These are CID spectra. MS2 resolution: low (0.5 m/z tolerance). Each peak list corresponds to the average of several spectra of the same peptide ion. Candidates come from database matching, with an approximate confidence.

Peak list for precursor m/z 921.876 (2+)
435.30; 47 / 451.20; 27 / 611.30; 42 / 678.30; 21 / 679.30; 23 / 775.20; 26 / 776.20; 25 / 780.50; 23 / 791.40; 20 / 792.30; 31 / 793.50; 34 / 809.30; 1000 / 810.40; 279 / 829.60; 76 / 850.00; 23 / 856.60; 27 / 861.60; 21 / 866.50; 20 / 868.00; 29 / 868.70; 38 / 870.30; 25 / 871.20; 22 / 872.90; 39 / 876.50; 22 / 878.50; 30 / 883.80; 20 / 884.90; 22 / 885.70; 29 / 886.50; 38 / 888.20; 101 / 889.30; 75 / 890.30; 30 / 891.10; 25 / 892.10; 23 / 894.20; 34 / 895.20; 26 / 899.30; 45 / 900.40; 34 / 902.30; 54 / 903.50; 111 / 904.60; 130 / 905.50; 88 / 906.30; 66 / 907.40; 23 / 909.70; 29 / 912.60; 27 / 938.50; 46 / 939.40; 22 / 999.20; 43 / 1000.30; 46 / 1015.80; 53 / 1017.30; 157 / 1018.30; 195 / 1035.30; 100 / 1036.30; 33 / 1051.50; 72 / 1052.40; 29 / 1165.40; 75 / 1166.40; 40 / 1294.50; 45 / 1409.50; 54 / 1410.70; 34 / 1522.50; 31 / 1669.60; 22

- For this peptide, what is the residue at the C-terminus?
  R (arginine).

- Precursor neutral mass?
  The calculation (m/z − 1.00728) × 2 returns 1841.737 Da.

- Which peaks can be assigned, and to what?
  451.20 = y3, 611.30 = y4, 809.30 = y6, 938.50 = y7, 1051.50 = y8, 1165.40 = y9, 1294.50 = y10, 1409.50 = y11, 678.30 = b5, 791.40 = y6-18, 775.20 = b6-17, 888.20 = b7-17, 1017.30 = b8-17, 810.40 = y6 isotope, 939.40 = y7 isotope, 1052.40 = y8 isotope, 1166.40 = y9 isotope, 1410.70 = y11 isotope

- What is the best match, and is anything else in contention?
  C[Carbamidomethyl]C[Carbamidomethyl]LDENLEPTC[Carbamidomethyl]FER
Estimated confidence: near certain
Competing matches: none

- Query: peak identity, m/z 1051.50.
  The signal at m/z 1051.50 corresponds to y8, namely the last 8 residues (LEPTCFER), charge 1+.